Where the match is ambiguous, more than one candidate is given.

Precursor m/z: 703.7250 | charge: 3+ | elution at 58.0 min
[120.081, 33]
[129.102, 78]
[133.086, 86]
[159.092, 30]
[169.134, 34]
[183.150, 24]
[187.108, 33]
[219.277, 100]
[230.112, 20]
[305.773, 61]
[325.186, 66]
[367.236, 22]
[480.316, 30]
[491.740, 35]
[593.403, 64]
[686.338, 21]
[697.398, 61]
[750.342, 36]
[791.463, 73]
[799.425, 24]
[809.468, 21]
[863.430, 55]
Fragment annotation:
y6: 750.342
y7 +I: 863.430
b3 +[Carbamidomethyl]-VPL: 367.236
b4 +L: 480.316
b5 +L: 593.403
b7 +SE: 809.468
y7-CH4SO: 799.425
b7-H2O: 791.463
a1: 129.102
internal-PIN: 325.186
Top candidate: [Carbamidomethyl]-VPLLLSEPINIIDALEM[Oxidation]R (0.40)
Observed mass: 2108.153 Da

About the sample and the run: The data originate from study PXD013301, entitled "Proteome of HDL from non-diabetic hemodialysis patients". Taxonomy: Homo sapiens. Sample details: material: HDL from plasma; clinical group: healthy control (potential kidney donor). Peptides were generated by digestion with trypsin. What were the spectra measured on? Q Exactive.